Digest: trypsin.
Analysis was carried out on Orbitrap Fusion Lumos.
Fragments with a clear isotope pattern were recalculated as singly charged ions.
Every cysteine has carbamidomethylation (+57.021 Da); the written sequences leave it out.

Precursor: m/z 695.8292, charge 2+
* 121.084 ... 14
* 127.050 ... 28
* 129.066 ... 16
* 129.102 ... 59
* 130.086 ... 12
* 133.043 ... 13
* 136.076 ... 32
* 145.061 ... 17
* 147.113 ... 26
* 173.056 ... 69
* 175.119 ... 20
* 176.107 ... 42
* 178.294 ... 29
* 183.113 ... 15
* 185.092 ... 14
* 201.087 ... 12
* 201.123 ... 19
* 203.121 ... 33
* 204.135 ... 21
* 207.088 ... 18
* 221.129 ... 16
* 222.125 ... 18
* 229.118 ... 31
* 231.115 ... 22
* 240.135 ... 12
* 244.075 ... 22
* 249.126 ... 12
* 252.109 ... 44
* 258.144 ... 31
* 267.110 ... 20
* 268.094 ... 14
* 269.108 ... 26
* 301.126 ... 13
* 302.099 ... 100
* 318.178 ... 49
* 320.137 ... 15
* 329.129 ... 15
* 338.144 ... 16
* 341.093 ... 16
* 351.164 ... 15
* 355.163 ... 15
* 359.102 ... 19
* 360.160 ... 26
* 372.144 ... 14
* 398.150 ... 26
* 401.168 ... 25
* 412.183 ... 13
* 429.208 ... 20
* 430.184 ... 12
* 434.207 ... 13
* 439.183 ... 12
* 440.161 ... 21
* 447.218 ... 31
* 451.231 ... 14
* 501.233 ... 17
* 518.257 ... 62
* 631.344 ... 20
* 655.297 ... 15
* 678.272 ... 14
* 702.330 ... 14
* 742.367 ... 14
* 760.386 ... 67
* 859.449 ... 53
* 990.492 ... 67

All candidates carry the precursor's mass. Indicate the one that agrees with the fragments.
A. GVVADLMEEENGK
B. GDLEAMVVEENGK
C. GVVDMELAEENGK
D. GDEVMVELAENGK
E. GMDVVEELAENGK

D, sequence GDEVMVELAENGK. Counting the matched b and y ions gives 4 for A, 5 for B, 5 for C, 12 for D and 7 for E.

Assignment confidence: 99%
Peak identities:
147.113 y1
204.135 y2
318.178 y3
447.218 y4
518.257 y5
631.344 y6
760.386 y7
859.449 y8
990.492 y9
173.056 b2
302.099 b3
401.168 b4
129.102 y1-18
130.086 y1-17
429.208 y4-18
501.233 y5-17
742.367 y7-18
145.061 a2
201.087 AE internal
201.123 EV-28 internal
203.121 VM-28 internal
229.118 EV internal
231.115 VM internal
360.160 EVM internal